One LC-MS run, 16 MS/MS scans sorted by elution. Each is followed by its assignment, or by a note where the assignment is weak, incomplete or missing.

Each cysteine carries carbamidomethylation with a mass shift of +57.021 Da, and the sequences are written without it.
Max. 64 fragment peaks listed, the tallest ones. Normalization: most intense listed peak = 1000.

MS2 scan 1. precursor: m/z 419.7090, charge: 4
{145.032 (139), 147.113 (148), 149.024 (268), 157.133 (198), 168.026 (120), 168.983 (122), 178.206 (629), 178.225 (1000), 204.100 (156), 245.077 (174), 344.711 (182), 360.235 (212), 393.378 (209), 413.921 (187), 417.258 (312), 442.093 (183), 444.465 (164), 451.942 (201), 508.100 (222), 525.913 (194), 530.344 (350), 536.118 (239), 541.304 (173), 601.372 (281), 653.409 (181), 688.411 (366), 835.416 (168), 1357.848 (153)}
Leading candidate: KVEEEEDESALK(+114.04)R
Estimated confidence: probable
Matched intensity: 22%; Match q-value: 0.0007; Protein match: DNA replication licensing factor MCM6 (MCM6, Q14566); Protein's organism: Homo sapiens
Annotated peaks: y2 at 417.258, y3 at 530.344, y4 at 601.372, y5 at 688.411, y5++ at 344.711

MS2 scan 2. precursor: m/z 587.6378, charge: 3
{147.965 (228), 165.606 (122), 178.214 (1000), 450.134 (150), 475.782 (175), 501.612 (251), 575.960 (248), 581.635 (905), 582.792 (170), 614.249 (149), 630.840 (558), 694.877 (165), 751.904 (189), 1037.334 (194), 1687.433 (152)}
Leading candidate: EENKGGEDKLK(+114.04)MIR
Estimated confidence: outside chance
Alternatives: EENKGGEDK(+114.04)LKMIR (outside chance)
Same sequence; the site is what is uncertain.
Annotated peaks (top candidate): y10++ at 630.840, y11++ at 694.877, y12++ at 751.904, y12+++ at 501.612, precursor-H2O+++ at 581.635

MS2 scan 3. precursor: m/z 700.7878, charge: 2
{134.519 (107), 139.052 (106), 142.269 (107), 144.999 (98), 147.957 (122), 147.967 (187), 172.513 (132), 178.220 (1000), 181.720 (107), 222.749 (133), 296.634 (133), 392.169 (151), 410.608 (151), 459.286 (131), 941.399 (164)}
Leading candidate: (+42.01)-SSNECFK(+114.04)CGR
Estimated confidence: uncertain
Annotated peaks: y3 at 392.169, y6 at 941.399

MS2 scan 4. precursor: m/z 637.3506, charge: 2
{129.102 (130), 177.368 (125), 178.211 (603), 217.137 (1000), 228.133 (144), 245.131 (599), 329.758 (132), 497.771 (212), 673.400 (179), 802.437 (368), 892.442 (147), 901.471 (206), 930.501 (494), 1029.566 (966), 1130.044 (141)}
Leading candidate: MIVQENK(+114.04)GLK
Estimated confidence: probable
Matched intensity: 71%; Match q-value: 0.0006; Protein match: Armadillo repeat-containing protein 6 (ARMC6, Q6NXE6); Protein's organism: Homo sapiens
Annotated peaks: y5 at 673.400, y6 at 802.437, y7 at 930.501, y8 at 1029.566, b2 at 245.131, y1-H2O at 129.102, a2 at 217.137, int. VQ at 228.133

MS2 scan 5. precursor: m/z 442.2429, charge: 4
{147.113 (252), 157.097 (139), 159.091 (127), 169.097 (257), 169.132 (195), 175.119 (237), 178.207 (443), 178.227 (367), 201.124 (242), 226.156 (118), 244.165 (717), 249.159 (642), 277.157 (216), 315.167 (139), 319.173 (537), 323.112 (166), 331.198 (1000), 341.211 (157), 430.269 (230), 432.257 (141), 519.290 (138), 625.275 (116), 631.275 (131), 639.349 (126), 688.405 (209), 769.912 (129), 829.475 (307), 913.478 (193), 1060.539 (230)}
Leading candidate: IYGKIK(+114.04)EENFVSPK
Estimated confidence: uncertain
Alternatives: IYGK(+114.04)IKEENFVSPK (uncertain)
Same sequence; the site is what is uncertain.
Protein match: Insulin-like growth factor 2 mRNA-binding protein 3 (IGF2BP3, O00425); Protein's organism: Homo sapiens
Annotated peaks (top candidate): y1 at 147.113, y2 at 244.165, y3 at 331.198, y4 at 430.269, b2 at 277.157, y2-H2O at 226.156, y3-H2O++ at 157.097, a2 at 249.159

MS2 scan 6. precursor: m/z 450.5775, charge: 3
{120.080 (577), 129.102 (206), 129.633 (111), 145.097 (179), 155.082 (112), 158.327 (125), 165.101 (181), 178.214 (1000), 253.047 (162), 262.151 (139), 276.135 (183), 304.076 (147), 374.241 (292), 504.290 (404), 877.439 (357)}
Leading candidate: FQVATDALK(+114.04)SR
Estimated confidence: probable
Matched intensity: 31%; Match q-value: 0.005; Protein match: Nuclear mitotic apparatus protein 1 (NUMA1, Q14980); Protein's organism: Homo sapiens
Annotated peaks: y2 at 262.151, y3 at 504.290, b2 at 276.135, immonium F at 120.080

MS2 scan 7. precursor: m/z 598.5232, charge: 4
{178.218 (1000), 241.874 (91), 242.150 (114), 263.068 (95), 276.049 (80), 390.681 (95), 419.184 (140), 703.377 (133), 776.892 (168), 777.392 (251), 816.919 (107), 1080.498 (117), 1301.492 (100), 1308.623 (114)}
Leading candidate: IACHEEPVM(+15.99)DLDFDSQK(+114.04)AR
Estimated confidence: uncertain
Annotated peaks: y5 at 703.377, y8 at 1080.498, y10 at 1308.623, b7++ at 419.184

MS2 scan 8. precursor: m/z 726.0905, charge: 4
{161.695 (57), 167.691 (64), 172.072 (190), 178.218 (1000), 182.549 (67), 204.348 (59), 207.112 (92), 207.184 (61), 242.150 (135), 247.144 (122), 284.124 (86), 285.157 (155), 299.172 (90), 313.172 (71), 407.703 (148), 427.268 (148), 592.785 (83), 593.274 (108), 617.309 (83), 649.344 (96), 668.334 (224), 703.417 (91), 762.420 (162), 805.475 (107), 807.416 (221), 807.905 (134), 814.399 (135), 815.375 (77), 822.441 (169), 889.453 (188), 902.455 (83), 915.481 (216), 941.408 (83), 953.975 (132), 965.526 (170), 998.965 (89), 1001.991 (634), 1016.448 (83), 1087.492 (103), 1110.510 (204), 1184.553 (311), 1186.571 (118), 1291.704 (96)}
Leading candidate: GNLYSFGCPEYGQLGHNSDGK(+114.04)FIAR
Estimated confidence: probable
Matched intensity: 27%; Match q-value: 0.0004; Protein match: Protein RCC2 (RCC2, Q9P258); Protein's organism: Homo sapiens
Annotated peaks: y6 at 805.475, y14++ at 807.416, y17++ at 1001.991, y17+++ at 668.334, y19++ at 1110.510, b2 at 172.072, b3 at 285.157, int. GQL at 299.172

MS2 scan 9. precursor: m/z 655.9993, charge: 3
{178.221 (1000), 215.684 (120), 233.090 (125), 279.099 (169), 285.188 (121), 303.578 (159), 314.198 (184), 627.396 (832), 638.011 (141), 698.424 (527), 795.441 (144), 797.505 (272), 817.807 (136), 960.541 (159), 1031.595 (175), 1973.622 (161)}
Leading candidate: YDPATNSWAYVAPLK(+114.04)R
Estimated confidence: probable
Matched intensity: 49%; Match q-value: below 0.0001; Protein match: Kelch-like protein 22 (KLHL22, Q53GT1); Protein's organism: Homo sapiens
Annotated peaks: y4 at 627.396, y4++ at 314.198, y5 at 698.424, y6 at 797.505, y8 at 1031.595, b2 at 279.099

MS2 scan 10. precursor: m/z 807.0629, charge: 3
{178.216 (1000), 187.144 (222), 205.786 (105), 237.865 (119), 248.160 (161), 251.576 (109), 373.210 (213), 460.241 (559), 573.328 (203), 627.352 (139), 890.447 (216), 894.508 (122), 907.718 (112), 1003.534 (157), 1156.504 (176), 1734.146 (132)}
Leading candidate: NTFDHPYPTTK(+114.04)LMWIPDTK
Estimated confidence: probable
Matched intensity: 39%; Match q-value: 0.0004; Protein match: DDB1- and CUL4-associated factor 7 (DCAF7, P61962); Protein's organism: Homo sapiens
Annotated peaks: y2 at 248.160, y4 at 460.241, y5 at 573.328, y7 at 890.447, y8 at 1003.534, b10-H2O at 1156.504

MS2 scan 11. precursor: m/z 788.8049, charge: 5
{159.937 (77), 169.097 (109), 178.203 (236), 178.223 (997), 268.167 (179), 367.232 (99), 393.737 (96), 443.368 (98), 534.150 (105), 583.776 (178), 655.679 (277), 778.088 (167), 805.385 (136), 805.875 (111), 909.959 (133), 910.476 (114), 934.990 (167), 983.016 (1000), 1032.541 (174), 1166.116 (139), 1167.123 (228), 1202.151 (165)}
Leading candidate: INNAHTIGCNAVSWAPAVVPGSLIDHPSGQK(+114.04)PNYIK
Estimated confidence: uncertain
Alternatives: INNAHTIGCNAVSWAPAVVPGSLIDHPSGQKPNYIK(+114.04) (outside chance)
Same sequence; the site is what is uncertain.
Annotated peaks (top candidate): y17++ at 983.016, y17+++ at 655.679, y18++ at 1032.541, y21++ at 1166.116, b11++ at 583.776, b15++ at 805.385, int. PAV at 268.167, int. PAVV at 367.232

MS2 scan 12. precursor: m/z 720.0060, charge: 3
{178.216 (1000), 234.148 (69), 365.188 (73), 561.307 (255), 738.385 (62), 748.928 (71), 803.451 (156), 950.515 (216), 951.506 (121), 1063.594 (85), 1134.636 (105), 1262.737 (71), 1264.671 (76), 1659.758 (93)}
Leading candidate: DGIDDESYEAIFK(+114.04)PVMSK
Estimated confidence: probable
Matched intensity: 39%; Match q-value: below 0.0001; Protein match: Histone deacetylase 1 (HDAC1, Q13547); Protein's organism: Homo sapiens
Annotated peaks: y2 at 234.148, y3 at 365.188, y5 at 561.307, y6 at 803.451, y7 at 950.515, y8 at 1063.594, y9 at 1134.636

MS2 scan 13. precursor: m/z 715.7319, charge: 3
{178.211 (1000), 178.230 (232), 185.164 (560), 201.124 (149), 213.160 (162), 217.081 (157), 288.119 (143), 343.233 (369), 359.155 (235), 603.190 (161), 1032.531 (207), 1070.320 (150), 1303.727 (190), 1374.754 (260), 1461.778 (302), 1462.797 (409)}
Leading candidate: VLSEAAISASLEK(+114.04)FEIPVK
Estimated confidence: probable
Matched intensity: 47%; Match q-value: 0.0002; Protein match: Fatty acid CoA ligase Acsl3 (ACSL3, O95573); Protein's organism: Homo sapiens
Annotated peaks: y3 at 343.233, y10 at 1303.727, y11 at 1374.754, y12 at 1461.778, b2 at 213.160, a2 at 185.164, int. SEA at 288.119, int. SEAA at 359.155

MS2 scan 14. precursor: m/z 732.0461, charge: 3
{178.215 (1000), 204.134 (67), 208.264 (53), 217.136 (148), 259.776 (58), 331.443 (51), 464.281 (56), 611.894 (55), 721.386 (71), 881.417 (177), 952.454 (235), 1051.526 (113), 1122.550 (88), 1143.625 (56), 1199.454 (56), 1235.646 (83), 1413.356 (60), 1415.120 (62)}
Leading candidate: IMTEK(+114.04)ELLAVACEQFLGK
Estimated confidence: probable
Matched intensity: 44%; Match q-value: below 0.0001; Protein match: Flotillin-2 (FLOT2, Q14254); Protein's organism: Homo sapiens
Annotated peaks: y2 at 204.134, y4 at 464.281, y6 at 721.386, y7 at 881.417, y8 at 952.454, y9 at 1051.526, y10 at 1122.550, y11 at 1235.646, b9 at 1143.625, a2 at 217.136

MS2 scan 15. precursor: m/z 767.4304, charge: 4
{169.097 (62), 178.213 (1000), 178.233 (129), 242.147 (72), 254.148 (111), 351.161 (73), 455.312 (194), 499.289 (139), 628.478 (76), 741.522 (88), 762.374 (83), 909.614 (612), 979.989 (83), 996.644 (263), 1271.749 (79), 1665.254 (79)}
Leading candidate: GTIQVITQGTSLK(+114.04)NAGNCLSPAVIVGLLK
Estimated confidence: uncertain
Annotated peaks: y7 at 741.522, y9 at 909.614, y9++ at 455.312, y10 at 996.644, b5 at 499.289, b3-H2O at 254.148, int. PA at 169.097

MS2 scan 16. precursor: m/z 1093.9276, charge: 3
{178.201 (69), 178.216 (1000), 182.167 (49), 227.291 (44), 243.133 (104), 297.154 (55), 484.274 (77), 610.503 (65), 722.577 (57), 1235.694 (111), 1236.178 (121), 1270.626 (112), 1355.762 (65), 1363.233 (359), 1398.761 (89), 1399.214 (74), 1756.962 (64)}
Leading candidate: LEVAAAPGTPAQPVAMSLSADKFQVLLAELK(+114.04)
Estimated confidence: outside chance
Alternatives: LEVAAAPGTPAQPVAMSLSADK(+114.04)FQVLLAELK (outside chance)
Same sequence; the site is what is uncertain.
Annotated peaks (top candidate): y22++ at 1235.694, y25++ at 1363.233, y26++ at 1398.761, b2 at 243.133, b5 at 484.274, int. PAQ at 297.154

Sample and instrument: The analysed material came from Homo sapiens. Experimental condition: strain: HEK293T; material: cells; extract: K-ε-GG ubiquitin remnant peptide enrichment. Peptides were produced with trypsin as the protease. The peptide ions were fragmented by HCD; the mass spectrometer was Orbitrap Fusion Lumos.